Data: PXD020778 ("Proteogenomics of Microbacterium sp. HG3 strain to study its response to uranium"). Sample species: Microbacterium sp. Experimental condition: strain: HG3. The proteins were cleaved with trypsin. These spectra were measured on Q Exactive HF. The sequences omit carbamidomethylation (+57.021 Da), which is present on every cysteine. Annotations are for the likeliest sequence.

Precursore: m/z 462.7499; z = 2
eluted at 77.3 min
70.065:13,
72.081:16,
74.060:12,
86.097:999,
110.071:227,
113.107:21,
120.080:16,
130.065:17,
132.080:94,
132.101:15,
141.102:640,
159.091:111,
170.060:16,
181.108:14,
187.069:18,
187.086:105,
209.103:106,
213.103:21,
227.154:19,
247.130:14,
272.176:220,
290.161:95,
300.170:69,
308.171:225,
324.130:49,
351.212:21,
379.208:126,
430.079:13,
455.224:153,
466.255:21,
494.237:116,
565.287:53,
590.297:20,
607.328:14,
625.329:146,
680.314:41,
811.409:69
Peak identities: 132.101 (y1) | 247.130 (y2) | 455.224 (y4) | 625.329 (y6) | 811.409 (y7) | 300.170 (b2) | 272.176 (a2) | 181.108 (internal HA-CO) | 187.069 (internal AD) | 209.103 (internal HA) | 308.171 (internal GLH) | 324.130 (internal HAD) | 379.208 (internal GLHA) | 86.097 (L/I immonium) | 110.071 (H immonium) | 159.091 (W immonium)
Suggested sequence: LWGLHADL, probability 99%
Elemental formula: C44H65N11O11; Precursor error: -1.4 ppm; Intensity explained: 65%; Bonds covered: 5 of 7; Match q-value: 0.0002; Order not shown by the fragments: G3-L4, H5-A6